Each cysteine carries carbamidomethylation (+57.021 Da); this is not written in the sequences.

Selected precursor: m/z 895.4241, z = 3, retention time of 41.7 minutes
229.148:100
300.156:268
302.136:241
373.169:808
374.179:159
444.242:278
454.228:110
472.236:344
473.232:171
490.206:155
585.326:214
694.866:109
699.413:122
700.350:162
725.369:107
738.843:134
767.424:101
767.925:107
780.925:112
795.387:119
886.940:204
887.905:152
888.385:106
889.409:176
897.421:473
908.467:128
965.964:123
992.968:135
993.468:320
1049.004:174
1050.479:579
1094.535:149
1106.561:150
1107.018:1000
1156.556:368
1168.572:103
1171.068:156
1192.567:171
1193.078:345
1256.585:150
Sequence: TAEAVIDGYFHTGDIGEIDSEGFLK
Assignment confidence: fairly high, 90%
Modifications: none; Elemental formula: C120H178N28O42; Calculated mass: 2683.2653 Da; Share of listed intensity explained: 58%; Bonds covered: 9 of 24; Residues whose order the peaks leave open: T1-A2, G8-I15, G16-E17, D19-K25
Peak identities: 795.387 (y7), 908.467 (y8), 1094.535 (y10), 992.968 (y18²⁺), 1050.479 (y19²⁺), 1107.018 (y20²⁺), 1156.556 (y21²⁺), 1256.585 (y23²⁺), 302.136 (b3), 373.169 (b4), 472.236 (b5), 585.326 (b6), 700.350 (b7), 454.228 (b5-H2O), 444.242 (a5), 889.409 (prec-H2O³⁺), 300.156 (int. EAV)

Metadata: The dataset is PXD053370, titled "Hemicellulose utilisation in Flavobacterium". Species sampled: Flavobacterium sp. F52. Experimental condition: strain: DSM2064 (UW101); material: whole cells; medium: minimal A medium with xyloglucan. Digested with trypsin. Spectra were acquired on Orbitrap Fusion.